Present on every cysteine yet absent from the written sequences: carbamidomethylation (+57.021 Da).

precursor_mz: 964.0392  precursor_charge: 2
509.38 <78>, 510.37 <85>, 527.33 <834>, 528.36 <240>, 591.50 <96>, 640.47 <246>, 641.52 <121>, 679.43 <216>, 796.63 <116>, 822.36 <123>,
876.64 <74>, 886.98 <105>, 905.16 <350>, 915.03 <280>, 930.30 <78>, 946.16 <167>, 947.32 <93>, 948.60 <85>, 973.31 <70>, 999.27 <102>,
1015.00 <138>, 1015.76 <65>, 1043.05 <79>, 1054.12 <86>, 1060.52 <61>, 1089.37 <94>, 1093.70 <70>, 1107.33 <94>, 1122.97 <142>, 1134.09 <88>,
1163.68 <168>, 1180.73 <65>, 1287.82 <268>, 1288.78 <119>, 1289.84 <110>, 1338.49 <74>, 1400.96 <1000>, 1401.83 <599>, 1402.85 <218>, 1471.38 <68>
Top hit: NIILLACDAFGVLPPVSK [90%]
Chemical formula: C89H147N21O24S; Precursor mass error: -0.5 ppm; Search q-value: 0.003; Measured neutral mass: 1926.064 Da; Order taken from the database: N1-F10, G11-V12, P14-K18
Fragment matches:
  527.33 y5
  640.47 y6 +L
  796.63 y8 +GV
  1287.82 b12
  1400.96 b13 +L
  509.38 y5-H2O
  510.37 y5-NH3
  528.36 y5 M+1
  641.52 y6 M+1
  1288.78 b12 M+1
  1401.83 b13 M+1

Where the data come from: Biological source: Populus tremula x Populus alba. Conditions of this sample: strain: INRA 717-1B4; material: leaf; extract: chitin bead affinity pull-down, SDS-PAGE gel slice in-gel tryptic digest. The proteins were cleaved with trypsin. Spectra from LTQ Orbitrap Velos. Expect fragment mass errors of up to 0.5 m/z.